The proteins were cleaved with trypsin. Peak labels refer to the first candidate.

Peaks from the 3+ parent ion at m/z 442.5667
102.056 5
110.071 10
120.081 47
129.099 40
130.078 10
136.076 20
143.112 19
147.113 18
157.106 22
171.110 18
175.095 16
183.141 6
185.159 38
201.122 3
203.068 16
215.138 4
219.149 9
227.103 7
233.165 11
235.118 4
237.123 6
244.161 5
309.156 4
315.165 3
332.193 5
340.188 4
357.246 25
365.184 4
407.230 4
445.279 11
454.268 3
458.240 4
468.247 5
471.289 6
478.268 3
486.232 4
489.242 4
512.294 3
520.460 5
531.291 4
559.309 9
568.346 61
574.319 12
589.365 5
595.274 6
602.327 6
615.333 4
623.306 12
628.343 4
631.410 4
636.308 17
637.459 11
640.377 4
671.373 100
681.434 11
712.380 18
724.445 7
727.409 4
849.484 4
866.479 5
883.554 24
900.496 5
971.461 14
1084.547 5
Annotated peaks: Imm-H (110.071), y1+ (147.113), b2+ (171.110), y3+ (365.184), y4+ (478.268), y9++ (486.232), y5+ (615.333), y6+ (712.380), y9+ (971.461), y10+ (1084.547)
Assignment: VAALGSDPHISMK
How sure: 0.90
Monoisotopic mass: 1324.6809 Da; Explained intensity: 12%; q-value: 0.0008